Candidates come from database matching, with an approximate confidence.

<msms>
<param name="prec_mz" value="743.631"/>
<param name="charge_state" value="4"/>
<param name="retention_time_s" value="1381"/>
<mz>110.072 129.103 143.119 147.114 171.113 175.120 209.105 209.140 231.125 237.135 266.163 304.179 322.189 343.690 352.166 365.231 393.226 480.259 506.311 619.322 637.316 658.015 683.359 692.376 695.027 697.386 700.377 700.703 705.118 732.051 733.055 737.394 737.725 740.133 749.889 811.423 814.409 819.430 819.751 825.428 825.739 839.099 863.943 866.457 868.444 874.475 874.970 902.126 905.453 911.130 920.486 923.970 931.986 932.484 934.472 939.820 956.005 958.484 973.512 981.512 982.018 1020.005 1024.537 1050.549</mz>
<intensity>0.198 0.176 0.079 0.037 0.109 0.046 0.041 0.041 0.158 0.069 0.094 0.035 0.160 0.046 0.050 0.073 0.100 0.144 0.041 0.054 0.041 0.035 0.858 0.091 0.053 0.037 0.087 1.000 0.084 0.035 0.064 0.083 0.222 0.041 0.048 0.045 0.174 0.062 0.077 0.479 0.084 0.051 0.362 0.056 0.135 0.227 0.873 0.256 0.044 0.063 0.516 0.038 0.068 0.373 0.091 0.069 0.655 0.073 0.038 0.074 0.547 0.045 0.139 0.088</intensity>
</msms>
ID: VAASEALYKTQGMDFTSAQGKQAEAQLK [0.60]
Precursor neutral mass: 2970.495 Da
Ion assignments:
129.103 y(1)-18
868.444 y(16)-17^2
171.113 b(2)
934.472 y(26)^3
143.119 a(2)
811.423 y(15)^2
1020.005 y(19)^2
905.453 y(17)^2
147.114 y(1)

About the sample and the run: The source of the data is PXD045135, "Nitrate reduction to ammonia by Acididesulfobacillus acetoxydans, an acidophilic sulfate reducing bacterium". Origin (species): Acididesulfobacillus acetoxydans. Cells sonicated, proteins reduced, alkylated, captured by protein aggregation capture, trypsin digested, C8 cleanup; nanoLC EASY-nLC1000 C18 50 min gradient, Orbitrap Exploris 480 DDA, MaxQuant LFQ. Recorded for this sample: strain: DSM 29876; material: cells; medium: anoxic basal medium with glycerol and yeast extract; time: mid-exponential phase; treatment: sulfate as electron acceptor (20 mM sulfate). The sample was digested using trypsin. Instrument: Orbitrap Exploris 480, HCD.